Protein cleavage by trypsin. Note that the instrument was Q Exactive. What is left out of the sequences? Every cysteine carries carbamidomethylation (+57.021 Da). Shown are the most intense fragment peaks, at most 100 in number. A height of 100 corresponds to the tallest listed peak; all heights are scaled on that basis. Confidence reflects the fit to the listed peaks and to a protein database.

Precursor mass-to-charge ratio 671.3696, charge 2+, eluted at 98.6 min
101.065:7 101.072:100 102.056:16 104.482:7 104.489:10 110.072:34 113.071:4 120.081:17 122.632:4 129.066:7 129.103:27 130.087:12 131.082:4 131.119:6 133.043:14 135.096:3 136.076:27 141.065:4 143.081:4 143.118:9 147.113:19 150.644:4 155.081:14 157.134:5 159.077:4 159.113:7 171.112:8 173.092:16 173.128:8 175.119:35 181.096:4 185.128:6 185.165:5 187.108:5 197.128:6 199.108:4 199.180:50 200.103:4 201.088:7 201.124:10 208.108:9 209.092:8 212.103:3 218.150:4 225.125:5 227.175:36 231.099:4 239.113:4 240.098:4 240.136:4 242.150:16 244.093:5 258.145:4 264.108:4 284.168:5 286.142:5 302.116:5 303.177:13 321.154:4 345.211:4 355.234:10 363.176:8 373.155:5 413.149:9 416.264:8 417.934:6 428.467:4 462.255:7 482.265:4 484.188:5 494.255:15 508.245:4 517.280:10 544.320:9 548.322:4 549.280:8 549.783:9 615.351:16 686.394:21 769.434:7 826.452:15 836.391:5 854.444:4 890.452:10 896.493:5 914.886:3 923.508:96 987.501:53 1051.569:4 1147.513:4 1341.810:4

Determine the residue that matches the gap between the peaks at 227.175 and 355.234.
Measured gap 128.059 versus residue mass 128.059: a match to glutamine (Q).

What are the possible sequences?
ILQPGM(ox)AAQLQR
Reliability: 99%

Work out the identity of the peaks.
175.12 [y1], 303.18 [y2], 416.26 [y3], 544.32 [y4], 615.35 [y5], 686.39 [y6], 890.45 [y8], 987.50 [y9], 494.26 [y9++], 227.18 [b2], 355.23 [b3], 769.43 [y7-CH4SO], 826.45 [y8-CH4SO], 923.51 [y9-CH4SO], 462.26 [y9-CH4SO++], 1051.57 [y10-CH4SO], 199.18 [a2], 302.12 [internal PGM(ox)], 373.16 [internal PGM(ox)A], 101.07 [imm Q]

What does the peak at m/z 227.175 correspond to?
m/z 227.175 is b2: the first 2 residues (IL), charge 1+.